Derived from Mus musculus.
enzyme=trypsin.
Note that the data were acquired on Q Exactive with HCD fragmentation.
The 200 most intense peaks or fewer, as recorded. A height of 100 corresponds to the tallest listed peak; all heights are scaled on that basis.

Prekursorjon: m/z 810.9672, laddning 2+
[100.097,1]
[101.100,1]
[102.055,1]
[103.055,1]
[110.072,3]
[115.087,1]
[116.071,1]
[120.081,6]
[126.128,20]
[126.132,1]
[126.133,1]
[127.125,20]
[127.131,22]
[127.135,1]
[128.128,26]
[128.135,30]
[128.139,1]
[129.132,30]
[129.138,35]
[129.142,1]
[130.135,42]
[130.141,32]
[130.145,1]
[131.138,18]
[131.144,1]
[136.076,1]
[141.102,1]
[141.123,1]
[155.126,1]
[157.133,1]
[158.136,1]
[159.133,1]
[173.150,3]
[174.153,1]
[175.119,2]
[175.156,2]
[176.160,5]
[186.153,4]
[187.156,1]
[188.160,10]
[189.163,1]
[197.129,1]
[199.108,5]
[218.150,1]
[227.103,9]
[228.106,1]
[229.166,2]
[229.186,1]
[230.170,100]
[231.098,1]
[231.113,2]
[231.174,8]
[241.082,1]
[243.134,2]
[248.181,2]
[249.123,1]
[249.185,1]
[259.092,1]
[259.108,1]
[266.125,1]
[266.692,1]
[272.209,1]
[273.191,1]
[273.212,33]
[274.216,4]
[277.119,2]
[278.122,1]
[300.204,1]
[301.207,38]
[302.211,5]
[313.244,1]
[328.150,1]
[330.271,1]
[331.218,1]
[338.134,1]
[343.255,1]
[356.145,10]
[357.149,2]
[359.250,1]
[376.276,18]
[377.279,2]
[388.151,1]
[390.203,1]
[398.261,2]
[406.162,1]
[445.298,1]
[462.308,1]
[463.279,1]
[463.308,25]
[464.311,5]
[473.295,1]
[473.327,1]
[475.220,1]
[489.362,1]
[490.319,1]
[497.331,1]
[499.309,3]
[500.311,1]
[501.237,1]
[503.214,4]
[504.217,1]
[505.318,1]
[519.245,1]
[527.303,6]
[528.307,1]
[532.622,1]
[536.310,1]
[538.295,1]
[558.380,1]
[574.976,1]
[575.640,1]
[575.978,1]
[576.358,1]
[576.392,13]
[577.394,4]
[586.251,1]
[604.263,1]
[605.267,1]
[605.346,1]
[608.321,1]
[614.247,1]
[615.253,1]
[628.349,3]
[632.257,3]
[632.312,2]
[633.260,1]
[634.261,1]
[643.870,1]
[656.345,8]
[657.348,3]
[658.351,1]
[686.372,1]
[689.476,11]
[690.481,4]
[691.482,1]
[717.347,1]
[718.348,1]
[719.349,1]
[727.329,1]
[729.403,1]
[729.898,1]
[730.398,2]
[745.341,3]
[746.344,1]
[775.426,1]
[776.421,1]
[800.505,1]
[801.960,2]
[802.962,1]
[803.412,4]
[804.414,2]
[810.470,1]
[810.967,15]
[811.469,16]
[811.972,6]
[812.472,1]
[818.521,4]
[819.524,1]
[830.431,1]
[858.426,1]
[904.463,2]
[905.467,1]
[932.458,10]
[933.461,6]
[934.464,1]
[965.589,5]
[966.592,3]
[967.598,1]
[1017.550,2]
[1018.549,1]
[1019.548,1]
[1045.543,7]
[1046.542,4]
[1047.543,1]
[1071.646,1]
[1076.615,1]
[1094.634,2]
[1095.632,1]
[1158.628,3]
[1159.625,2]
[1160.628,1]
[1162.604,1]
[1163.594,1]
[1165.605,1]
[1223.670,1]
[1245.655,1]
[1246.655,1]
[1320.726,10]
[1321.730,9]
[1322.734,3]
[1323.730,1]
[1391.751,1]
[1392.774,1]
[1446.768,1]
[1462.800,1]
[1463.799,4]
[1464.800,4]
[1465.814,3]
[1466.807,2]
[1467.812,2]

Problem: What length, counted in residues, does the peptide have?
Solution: The peptide has 10 residues.

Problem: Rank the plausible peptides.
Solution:
1. (+229.16)-APEEFELLSK(+229.16) (confidence 99%)

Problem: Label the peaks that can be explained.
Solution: 102.055 (Imm-E), 120.081 (Imm-F), 126.128 (tag reporter), 126.132 (tag reporter), 126.133 (tag reporter), 127.125 (tag reporter), 127.131 (tag reporter), 127.135 (tag reporter), 128.128 (tag reporter), 128.135 (tag reporter), 128.139 (tag reporter), 129.132 (tag reporter), 129.138 (tag reporter), 129.142 (tag reporter), 130.135 (tag reporter), 130.141 (tag reporter), 130.145 (tag reporter), 131.138 (tag reporter), 131.144 (tag reporter), 199.108 (internal PE-CO), 227.103 (internal PE), 228.106 (internal PE isotope), 230.170 (whole tag), 231.098 (internal EE-CO), 231.174 (whole tag isotope), 241.082 (internal EE-H2O), 243.134 (internal EL), 249.123 (internal EF-CO), 259.092 (internal EE), 259.108 (internal EF-H2O), 273.212 (a1), 274.216 (a1 isotope), 277.119 (internal EF), 278.122 (internal EF isotope), 301.207 (b1), 302.211 (b1 isotope), 338.134 (internal PEE-H2O), 356.145 (internal PEE), 357.149 (internal PEE isotope), 359.250 (y1-NH3), 376.276 (y1), 377.279 (y1 isotope), 388.151 (internal EEF-H2O), 390.203 (internal FEL), 398.261 (b2), 406.162 (internal EEF), 445.298 (y2-H2O), 463.308 (y2), 464.311 (y2 isotope), 499.309 (a3), 500.311 (a3 isotope), 503.214 (internal PEEF), 504.217 (internal PEEF isotope), 519.245 (internal EFEL), 527.303 (b3), 528.307 (b3 isotope), 558.380 (y3-H2O), 576.392 (y3), 577.394 (y3 isotope), 628.349 (a4), 632.257 (internal PEEFE), 633.260 (internal PEEFE isotope), 634.261 (internal PEEFE 2nd isotope), 656.345 (b4), 657.348 (b4 isotope), 658.351 (b4 2nd isotope), 689.476 (y4), 690.481 (y4 isotope), 691.482 (y4 2nd isotope), 745.341 (internal PEEFEL), 746.344 (internal PEEFEL isotope), 800.505 (y5-H2O), 801.960 (parent-H2O²⁺), 803.412 (b5), 804.414 (b5 isotope), 810.967 (parent²⁺), 811.469 (parent²⁺ isotope), 811.972 (parent²⁺ 2nd isotope), 812.472 (parent²⁺ 3rd isotope), 818.521 (y5), 819.524 (y5 isotope), 904.463 (a6), 905.467 (a6 isotope), 932.458 (b6), 933.461 (b6 isotope), 934.464 (b6 2nd isotope), 965.589 (y6), 966.592 (y6 isotope), 967.598 (y6 2nd isotope), 1017.550 (a7), 1018.549 (a7 isotope), 1019.548 (a7 2nd isotope), 1045.543 (b7), 1046.542 (b7 isotope), 1047.543 (b7 2nd isotope), 1076.615 (y7-H2O), 1094.634 (y7), 1095.632 (y7 isotope), 1158.628 (b8), 1159.625 (b8 isotope), 1160.628 (b8 2nd isotope), 1223.670 (y8), 1245.655 (b9), 1246.655 (b9 isotope), 1320.726 (y9), 1321.730 (y9 isotope), 1322.734 (y9 2nd isotope), 1323.730 (y9 3rd isotope)

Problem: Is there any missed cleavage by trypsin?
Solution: The peptide contains none.